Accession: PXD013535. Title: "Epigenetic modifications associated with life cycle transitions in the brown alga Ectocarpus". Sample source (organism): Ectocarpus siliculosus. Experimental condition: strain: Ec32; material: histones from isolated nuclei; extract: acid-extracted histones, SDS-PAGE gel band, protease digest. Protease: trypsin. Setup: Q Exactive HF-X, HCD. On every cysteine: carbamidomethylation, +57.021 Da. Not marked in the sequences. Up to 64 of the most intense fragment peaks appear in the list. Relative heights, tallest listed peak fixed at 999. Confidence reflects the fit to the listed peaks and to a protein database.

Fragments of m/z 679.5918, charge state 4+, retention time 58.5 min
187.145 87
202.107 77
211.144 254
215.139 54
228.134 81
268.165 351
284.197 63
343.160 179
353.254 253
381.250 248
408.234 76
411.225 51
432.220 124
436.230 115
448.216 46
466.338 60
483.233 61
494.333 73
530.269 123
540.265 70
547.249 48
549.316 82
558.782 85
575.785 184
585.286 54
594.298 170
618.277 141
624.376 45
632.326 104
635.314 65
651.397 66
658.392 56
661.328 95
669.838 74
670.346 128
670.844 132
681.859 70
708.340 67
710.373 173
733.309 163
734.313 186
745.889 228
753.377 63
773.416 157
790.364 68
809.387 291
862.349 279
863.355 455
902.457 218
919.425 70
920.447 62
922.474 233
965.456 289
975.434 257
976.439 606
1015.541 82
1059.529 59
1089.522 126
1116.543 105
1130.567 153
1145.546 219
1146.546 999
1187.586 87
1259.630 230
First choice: TIVAYHEAGHAIVGALM(+15.99)PDYDTVQK
Confidence: good, 90%
Next best: none
Modifications: oxidation on M17
Elemental formula: C121H187N31O38S
Calculated monoisotopic mass: 2714.3374 Da
Mass error: +0.3 ppm
Explained intensity: 14%
Backbone bonds with an ion: 9 of 24
Taxon: Ectocarpus siliculosus
Measured neutral mass: 2714.338 Da
Order not shown by the fragments: T1-I2, V3-H10, L16-M17, P18-D19, Y20-K25
Peak identities: 187.15 a2; 215.14 b2; 483.23 y8²⁺; 540.27 b10²⁺; 575.79 b11²⁺; 632.33 b12²⁺; 681.86 b13²⁺; 710.37 b14²⁺; 745.89 b15²⁺; 753.38 y6; 965.46 y8
Probably co-isolated: LNDLEDALQQAK [z=2] - 228.13 b2; 343.16 b3; 585.29 b5; 658.39 y6; 773.42 y7; 902.46 y8; 1015.54 y9; 1130.57 y10